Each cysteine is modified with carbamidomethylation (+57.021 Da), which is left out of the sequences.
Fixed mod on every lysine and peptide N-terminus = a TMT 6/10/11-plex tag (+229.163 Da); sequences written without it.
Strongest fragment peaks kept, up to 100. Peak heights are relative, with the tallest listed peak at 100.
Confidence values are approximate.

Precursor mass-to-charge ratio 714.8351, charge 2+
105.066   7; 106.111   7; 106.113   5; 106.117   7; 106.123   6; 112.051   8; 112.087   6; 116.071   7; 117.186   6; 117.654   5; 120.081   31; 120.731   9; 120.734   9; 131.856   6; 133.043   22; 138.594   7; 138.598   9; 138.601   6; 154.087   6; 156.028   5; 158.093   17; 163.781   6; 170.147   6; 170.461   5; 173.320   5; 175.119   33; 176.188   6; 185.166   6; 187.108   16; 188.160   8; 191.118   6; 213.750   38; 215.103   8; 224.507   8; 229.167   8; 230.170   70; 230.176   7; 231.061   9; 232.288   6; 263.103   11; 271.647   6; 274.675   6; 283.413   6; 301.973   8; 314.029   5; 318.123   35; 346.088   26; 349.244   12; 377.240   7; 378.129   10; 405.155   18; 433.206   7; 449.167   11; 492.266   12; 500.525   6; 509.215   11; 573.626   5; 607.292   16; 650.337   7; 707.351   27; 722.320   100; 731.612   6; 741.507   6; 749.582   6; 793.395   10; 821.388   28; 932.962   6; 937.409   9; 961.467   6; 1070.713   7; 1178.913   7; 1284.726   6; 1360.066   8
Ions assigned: 112.087 = imm. R-NH3, 120.081 = imm. F, 133.043 = imm. C(cam), 158.093 = y1-NH3, 175.119 = y1, 230.170 = cleaved tag, 318.123 = y2-NH3, 346.088 = int DDD, 349.244 = a1, 377.240 = b1, 405.155 = y3-NH3, 492.266 = b2, 509.215 = y4, 607.292 = b3, 707.351 = y6, 722.320 = b4, 793.395 = a5, 821.388 = b5, 937.409 = y8
Possible identities:
1. FDDDVVSSCR: 99%
Modified residues: only the fixed ones
Monoisotopic mass: 1427.6554 Da
Error: +0.2 ppm
Matched intensity: 54%
Organism: Drosophila melanogaster
Measured neutral mass: 1427.656 Da

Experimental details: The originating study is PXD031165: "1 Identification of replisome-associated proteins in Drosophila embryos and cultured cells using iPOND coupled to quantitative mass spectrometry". The sample was taken from Drosophila melanogaster. Conditions of this sample: material: whole embryos; time: 3-5 h after egg laying (post-MZT); extract: iPOND streptavidin pull-down of EdU-labelled nascent chromatin; multiplexed conditions: EdU pulse and thymidine chase replicates. The sample was digested using trypsin. Peptides were fragmented with HCD.